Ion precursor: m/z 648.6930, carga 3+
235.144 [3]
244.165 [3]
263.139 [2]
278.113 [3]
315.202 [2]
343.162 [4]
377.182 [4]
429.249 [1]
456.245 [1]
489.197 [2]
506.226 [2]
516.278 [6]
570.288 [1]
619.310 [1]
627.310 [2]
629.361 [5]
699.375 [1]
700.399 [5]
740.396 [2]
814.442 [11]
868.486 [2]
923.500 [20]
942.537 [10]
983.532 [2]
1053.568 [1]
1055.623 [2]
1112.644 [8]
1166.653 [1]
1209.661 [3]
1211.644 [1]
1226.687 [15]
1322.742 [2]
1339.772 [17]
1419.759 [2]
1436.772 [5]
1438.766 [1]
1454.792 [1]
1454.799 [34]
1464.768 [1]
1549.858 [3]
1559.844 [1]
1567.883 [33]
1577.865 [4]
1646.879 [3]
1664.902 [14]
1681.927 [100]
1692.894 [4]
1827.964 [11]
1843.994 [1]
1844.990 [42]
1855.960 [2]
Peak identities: 235.144 a2 | 244.165 y2 | 263.139 b2 | 278.113 internal-YN | 315.202 y3 | 343.162 internal-NLD | 377.182 b3 | 429.249 y4 | 456.245 internal-NLDI | 506.226 internal-YNLD | 516.278 y5 | 629.361 y6 | 700.399 y7 | 814.442 y8 | 942.537 y9 | 1055.623 y10 | 1112.644 y11 | 1209.661 y12-NH3 | 1226.687 y12 | 1322.742 y13-NH3 | 1339.772 y13 | 1454.799 y14 | 1549.858 y15-H2O | 1567.883 y15 | 1664.902 y16-NH3 | 1681.927 y16 | 1827.964 y17-NH3 | 1844.990 y17
Candidate peptides:
1. VYNLDINGLKNALSNAPK	very strong, 99%
Molecular formula: C86H142N24O27 | Theoretical neutral mass: 1943.0476 Da | Matched intensity: 85% | Bond coverage: 16 of 17 | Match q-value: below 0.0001 | Observed mass: 1943.057 Da | Order taken from the database: P17-K18

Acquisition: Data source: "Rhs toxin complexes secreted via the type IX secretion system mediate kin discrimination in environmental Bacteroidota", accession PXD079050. Material from Chryseobacterium nematophagum was analysed. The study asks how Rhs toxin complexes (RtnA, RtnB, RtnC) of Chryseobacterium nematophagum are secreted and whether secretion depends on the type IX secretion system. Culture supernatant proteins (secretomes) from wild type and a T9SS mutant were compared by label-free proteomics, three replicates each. Sample conditions: material: culture supernatant (secreted proteins); genotype: wild type; time: overnight culture; extract: TCA precipitation. Digestion: trypsin. MS used: timsTOF HT.